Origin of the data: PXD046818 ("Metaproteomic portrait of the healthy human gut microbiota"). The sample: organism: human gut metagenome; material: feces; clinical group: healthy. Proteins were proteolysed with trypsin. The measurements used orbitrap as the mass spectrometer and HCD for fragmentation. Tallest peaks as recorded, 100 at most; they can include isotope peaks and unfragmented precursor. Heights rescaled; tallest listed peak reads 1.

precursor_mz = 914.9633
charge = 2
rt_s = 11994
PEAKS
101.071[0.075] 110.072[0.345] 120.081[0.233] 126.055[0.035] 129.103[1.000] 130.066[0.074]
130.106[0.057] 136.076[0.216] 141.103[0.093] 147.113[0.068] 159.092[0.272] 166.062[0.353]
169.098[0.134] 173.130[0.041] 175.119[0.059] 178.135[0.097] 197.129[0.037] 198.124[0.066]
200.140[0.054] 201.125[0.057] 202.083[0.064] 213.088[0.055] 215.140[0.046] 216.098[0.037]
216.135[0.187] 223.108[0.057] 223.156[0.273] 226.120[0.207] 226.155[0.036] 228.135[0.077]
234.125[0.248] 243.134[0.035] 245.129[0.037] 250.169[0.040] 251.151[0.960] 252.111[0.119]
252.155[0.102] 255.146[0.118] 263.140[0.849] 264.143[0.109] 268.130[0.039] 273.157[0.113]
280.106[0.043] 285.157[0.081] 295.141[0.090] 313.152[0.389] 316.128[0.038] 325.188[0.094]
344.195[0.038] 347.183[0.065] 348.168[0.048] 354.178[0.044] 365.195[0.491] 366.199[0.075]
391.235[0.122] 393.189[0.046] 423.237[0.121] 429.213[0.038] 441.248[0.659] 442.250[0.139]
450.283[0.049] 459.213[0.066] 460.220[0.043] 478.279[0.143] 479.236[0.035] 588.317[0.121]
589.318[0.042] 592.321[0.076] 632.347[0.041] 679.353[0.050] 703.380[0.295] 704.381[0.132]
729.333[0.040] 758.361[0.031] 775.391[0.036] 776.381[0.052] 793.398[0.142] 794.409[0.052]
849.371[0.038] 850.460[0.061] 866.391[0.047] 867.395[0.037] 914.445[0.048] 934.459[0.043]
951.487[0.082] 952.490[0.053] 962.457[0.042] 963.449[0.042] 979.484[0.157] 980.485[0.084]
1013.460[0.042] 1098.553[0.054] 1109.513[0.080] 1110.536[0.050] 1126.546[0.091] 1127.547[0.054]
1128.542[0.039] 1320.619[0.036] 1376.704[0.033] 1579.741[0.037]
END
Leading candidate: LHNLNSNWFPAGSKPF [99%]
Modifications: none | Molecular formula: C86H121N23O22 | Error: +3.5 ppm | Intensity explained: 68% | Observed mass: 1827.912 Da | Specificity: one end was not made by the enzyme | Stretches of unproven order: L1-H2, P10-S13, P15-F16
Peak identities:
110.072,imm(H)
120.081,imm(F)
141.103,int(PA-CO)
159.092,imm(W)
169.098,int(PA)
198.124,int(SK-H2O)
200.140,int(NL-CO)
202.083,int(NS)
216.098,int(AGS)
216.135,int(SK)
223.156,a2
226.120,int(PAG)
226.155,int(KP)
228.135,int(NL)
245.129,y2-H2O
251.151,b2
252.111,int(HN)
252.155,b2 isotope
255.146,int(GSK-H2O)
263.140,y2
264.143,y2 isotope
273.157,int(GSK)
313.152,int(PAGS)
316.128,int(NSN)
344.195,int(AGSK)
347.183,b3-H2O
348.168,b3-NH3
365.195,b3
366.199,b3 isotope
391.235,y3
429.213,int(NLNS)
441.248,int(PAGSK)
442.250,int(PAGSK) isotope
450.283,a4
478.279,b4
479.236,int(HNLN)
588.317,y6-H2O
589.318,y6-H2O isotope
592.321,b5
679.353,b6
703.380,y7
704.381,y7 isotope
775.391,b7-H2O
793.398,b7
951.487,a8
952.490,a8 isotope
962.457,b8-NH3
979.484,b8
980.485,b8 isotope
1098.553,a9
1109.513,b9-NH3
1126.546,b9
1127.547,b9 isotope
1128.542,b9 2nd isotope